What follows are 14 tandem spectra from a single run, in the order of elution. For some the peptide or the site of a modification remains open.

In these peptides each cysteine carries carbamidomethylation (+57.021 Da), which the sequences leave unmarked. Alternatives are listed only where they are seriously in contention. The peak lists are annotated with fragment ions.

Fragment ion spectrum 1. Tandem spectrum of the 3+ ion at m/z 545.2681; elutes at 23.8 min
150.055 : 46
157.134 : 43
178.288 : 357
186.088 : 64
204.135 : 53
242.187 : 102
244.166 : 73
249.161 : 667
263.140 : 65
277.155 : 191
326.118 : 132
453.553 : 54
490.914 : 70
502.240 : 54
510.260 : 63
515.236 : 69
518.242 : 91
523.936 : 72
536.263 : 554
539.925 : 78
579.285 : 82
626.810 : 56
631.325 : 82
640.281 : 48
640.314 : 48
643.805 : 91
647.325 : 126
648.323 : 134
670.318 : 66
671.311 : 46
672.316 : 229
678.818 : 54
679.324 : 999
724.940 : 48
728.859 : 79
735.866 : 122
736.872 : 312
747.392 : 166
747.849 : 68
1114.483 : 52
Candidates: unassigned

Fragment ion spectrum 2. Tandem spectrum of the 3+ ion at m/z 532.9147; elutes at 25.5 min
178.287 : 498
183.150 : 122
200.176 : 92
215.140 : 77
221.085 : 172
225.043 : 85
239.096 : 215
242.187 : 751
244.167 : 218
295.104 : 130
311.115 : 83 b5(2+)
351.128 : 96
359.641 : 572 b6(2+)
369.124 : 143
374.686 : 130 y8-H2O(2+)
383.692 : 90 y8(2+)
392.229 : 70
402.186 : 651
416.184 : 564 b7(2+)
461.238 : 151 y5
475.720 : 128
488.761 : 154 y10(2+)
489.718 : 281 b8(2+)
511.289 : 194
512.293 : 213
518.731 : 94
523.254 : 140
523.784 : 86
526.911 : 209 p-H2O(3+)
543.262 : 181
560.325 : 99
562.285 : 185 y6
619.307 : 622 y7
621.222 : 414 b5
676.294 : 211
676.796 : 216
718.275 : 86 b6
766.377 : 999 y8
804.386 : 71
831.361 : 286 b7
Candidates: {"CGHHEPIFGTGGAEK": "90%"}
Protein match: Iron-sulfur cluster carrier protein (mrp, P0AF08)

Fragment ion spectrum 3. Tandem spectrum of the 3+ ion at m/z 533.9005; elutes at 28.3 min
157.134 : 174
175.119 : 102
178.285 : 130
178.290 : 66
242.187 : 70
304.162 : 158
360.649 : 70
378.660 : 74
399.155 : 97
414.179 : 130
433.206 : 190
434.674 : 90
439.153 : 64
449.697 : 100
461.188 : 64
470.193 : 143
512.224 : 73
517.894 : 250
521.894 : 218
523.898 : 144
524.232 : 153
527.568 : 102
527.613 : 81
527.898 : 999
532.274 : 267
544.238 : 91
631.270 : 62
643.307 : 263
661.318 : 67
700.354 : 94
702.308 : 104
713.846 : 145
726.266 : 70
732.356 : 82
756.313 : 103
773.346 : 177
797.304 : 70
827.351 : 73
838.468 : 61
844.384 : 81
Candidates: no peptide assigned

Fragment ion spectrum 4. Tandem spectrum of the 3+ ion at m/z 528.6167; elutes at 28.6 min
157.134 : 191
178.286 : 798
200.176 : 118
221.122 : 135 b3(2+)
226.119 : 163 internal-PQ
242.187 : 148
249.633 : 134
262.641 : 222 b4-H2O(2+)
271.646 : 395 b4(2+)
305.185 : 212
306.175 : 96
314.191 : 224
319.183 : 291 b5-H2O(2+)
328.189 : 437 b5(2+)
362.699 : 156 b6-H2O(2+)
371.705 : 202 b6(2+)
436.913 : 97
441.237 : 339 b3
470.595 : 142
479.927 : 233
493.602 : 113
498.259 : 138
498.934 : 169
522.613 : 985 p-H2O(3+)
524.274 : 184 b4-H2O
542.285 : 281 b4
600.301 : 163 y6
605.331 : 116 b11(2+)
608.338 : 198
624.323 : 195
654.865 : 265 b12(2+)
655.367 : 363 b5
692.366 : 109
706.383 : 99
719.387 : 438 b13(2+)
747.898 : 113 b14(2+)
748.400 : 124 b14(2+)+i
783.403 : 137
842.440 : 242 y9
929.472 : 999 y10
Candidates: {"RFHTLSGGKPQVEGA": "99%"}
Protein match: Macrodomain Ori protein (maoP, P0ADN4)

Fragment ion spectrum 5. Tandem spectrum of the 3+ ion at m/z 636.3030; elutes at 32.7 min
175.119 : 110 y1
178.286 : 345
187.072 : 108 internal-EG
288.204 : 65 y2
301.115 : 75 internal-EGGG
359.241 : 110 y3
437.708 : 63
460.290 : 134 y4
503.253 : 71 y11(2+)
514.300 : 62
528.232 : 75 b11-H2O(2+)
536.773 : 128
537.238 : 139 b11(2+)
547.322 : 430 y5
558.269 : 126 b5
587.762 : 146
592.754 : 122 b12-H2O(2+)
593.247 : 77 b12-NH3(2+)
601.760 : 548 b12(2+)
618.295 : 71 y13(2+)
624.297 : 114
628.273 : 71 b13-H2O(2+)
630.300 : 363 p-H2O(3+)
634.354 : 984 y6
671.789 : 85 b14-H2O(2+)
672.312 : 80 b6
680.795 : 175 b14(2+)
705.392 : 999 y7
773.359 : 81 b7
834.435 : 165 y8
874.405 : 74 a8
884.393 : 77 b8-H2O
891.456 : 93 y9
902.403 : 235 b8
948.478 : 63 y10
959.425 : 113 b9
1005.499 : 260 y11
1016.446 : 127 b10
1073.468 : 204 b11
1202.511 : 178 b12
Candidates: {"FSSHVNTEGGGEASSTAIR": "99%"}
Protein match: RNA polymerase sigma-54 factor (rpoN, P24255)

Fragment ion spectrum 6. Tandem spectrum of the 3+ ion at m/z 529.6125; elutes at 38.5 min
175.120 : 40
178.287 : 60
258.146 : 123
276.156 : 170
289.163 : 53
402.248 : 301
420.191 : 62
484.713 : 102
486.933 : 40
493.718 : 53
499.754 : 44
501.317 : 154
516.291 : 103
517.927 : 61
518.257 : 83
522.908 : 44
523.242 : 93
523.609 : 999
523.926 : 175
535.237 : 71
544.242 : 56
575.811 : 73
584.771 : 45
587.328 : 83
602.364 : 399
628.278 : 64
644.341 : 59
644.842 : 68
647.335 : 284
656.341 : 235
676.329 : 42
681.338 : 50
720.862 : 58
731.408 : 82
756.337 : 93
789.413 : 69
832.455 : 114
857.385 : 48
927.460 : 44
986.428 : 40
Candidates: not identified

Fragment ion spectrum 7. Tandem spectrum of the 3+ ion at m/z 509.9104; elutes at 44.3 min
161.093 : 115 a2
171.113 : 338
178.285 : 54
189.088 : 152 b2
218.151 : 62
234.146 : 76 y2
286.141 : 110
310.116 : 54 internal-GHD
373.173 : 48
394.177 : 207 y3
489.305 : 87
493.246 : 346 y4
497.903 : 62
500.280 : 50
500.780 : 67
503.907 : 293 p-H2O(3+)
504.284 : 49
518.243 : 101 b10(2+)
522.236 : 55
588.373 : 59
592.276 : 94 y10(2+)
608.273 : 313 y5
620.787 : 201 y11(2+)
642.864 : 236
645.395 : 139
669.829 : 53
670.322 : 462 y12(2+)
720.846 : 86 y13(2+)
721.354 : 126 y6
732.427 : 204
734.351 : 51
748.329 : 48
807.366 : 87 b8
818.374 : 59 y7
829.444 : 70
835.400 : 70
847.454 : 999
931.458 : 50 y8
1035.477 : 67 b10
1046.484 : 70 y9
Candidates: {"STVGHDLN[-17.0265]LDVCSK": "65%"}

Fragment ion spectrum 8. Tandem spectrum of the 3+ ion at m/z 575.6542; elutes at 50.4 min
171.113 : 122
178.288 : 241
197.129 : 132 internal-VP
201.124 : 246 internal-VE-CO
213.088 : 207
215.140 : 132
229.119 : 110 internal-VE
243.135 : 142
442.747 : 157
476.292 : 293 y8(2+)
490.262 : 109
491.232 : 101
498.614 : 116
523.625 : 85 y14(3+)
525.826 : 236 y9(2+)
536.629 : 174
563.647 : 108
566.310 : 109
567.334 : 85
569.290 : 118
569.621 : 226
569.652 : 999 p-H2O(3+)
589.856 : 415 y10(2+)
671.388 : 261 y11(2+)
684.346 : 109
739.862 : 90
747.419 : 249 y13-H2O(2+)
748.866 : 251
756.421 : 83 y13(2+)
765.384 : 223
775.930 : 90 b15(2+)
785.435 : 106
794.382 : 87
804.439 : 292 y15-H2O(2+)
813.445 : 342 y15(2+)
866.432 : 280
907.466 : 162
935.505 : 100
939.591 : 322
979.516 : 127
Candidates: {"VGGST[-18.0106]YQVPVEVRPVR": "20%", "VGGS[-18.0106]TYQVPVEVRPVR": "20%"}

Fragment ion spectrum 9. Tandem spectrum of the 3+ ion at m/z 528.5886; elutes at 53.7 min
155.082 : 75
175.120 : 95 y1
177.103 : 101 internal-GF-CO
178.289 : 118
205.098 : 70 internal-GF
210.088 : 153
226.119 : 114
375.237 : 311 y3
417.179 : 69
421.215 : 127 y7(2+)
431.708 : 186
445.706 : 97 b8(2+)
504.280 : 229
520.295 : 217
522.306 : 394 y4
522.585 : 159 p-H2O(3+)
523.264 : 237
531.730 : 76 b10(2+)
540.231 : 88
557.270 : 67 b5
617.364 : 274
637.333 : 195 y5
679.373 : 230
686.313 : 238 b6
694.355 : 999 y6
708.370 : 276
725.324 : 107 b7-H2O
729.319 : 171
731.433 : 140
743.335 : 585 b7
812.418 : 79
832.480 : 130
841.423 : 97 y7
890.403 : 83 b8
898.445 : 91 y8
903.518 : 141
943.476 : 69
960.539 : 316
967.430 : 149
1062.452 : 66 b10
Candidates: {"E[+14.0157]REAGEGFGDFTVR": "35%", "ERE[+14.0157]AGEGFGDFTVR": "35%", "ER[+14.0157]EAGEGFGDFTVR": "15%"}
Protein match: Sulfite reductase [NADPH] hemoprotein beta-component (cysI, Q8X7U2)

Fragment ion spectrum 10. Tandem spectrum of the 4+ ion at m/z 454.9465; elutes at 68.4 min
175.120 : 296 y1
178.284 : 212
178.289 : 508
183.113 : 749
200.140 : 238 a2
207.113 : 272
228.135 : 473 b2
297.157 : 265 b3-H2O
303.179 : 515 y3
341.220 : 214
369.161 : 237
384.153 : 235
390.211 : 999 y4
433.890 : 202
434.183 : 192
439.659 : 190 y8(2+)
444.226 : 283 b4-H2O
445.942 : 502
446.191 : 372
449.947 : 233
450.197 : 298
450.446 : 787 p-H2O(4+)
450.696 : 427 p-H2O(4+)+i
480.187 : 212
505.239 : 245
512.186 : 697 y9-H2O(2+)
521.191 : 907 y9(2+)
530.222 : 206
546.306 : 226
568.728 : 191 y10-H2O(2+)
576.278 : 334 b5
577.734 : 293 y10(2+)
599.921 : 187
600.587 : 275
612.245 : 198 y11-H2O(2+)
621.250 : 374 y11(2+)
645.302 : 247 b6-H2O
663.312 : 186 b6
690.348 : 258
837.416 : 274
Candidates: {"QVSFNSIYMM[+15.9949]ADSGAR and an aluminium ion in place of three protons (+23.958 Da), position not fixed by the fragments": "50%", "QVSFNSIYM[+15.9949]MADSGAR and an aluminium ion in place of three protons (+23.958 Da), position not fixed by the fragments": "35%"}
Protein match: DNA-directed RNA polymerase subunit beta' (rpoC, P0A8T8)

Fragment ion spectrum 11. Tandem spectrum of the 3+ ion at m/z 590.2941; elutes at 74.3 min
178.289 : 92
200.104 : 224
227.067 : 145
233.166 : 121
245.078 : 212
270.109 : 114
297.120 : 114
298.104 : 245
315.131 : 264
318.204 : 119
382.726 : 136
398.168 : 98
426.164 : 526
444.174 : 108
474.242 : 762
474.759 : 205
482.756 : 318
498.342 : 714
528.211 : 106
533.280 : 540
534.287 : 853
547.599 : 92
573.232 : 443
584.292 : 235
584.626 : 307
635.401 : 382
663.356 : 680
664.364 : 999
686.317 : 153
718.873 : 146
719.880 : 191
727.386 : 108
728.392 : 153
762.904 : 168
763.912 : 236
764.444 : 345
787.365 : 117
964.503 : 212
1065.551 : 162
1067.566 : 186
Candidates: no confident match

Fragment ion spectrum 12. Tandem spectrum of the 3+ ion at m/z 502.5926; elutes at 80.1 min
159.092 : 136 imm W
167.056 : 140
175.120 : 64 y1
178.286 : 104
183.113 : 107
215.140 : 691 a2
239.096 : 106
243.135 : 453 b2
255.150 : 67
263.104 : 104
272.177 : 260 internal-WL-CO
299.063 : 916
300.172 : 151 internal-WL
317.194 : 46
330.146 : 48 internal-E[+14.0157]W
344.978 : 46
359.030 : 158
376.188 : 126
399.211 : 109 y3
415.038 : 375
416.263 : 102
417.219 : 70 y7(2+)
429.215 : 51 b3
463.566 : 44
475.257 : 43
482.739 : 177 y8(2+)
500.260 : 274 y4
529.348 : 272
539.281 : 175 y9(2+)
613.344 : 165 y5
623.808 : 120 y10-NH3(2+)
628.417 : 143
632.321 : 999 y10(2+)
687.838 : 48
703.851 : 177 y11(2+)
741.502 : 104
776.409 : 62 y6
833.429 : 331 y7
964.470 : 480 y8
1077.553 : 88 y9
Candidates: {"VE[+14.0157]WLMGYLTSHR": "90%"}
Protein match: RNA polymerase-associated protein RapA (rapA, P60241)

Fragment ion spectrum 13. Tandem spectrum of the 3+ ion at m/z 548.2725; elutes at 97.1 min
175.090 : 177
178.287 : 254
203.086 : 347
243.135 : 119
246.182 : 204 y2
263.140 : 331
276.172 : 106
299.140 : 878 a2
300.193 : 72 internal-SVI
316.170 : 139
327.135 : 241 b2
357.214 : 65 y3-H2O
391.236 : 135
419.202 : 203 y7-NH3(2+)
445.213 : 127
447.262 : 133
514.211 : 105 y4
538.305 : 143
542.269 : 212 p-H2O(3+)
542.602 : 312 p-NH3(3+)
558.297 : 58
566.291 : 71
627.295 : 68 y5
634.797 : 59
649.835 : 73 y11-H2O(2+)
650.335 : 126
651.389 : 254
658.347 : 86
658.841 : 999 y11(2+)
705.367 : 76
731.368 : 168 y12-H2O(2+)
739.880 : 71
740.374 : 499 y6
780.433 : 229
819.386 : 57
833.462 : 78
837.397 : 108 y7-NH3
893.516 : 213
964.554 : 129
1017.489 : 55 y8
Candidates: {"YYSVIYNLIDEVK and an aluminium ion in place of three protons (+23.958 Da), position not fixed by the fragments": "90%"}
Protein match: Translation initiation factor IF-2 (infB, P0A706)

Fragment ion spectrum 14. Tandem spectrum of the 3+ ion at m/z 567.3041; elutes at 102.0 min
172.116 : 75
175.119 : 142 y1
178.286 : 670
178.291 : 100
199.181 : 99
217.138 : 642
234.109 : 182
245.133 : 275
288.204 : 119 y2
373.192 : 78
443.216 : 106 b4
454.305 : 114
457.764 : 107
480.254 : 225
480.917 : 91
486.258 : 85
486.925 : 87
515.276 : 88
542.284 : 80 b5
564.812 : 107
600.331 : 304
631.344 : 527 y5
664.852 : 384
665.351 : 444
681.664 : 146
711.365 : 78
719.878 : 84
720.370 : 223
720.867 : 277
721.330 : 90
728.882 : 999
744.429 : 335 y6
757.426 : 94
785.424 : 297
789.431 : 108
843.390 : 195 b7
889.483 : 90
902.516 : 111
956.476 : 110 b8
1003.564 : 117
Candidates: {"E[+14.0157]EAVVWDILDEVIR": "45%", "EE[+14.0157]AVVWDILDEVIR": "45%"}
Protein match: DNA-directed RNA polymerase subunit beta' (rpoC, P0A8T8)

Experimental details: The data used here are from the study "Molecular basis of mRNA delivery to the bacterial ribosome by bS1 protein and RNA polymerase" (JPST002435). The biological material was derived from Escherichia coli. Whole-cell cross-linking of E. coli, RpoB pull-down, digestion, peptide size-exclusion chromatography fractionation; LC-MS/MS on Orbitrap Fusion Lumos. Experimental condition: fraction: peptide SEC fraction 11. Enzyme: trypsin. Acquired on Orbitrap Fusion Lumos with HCD.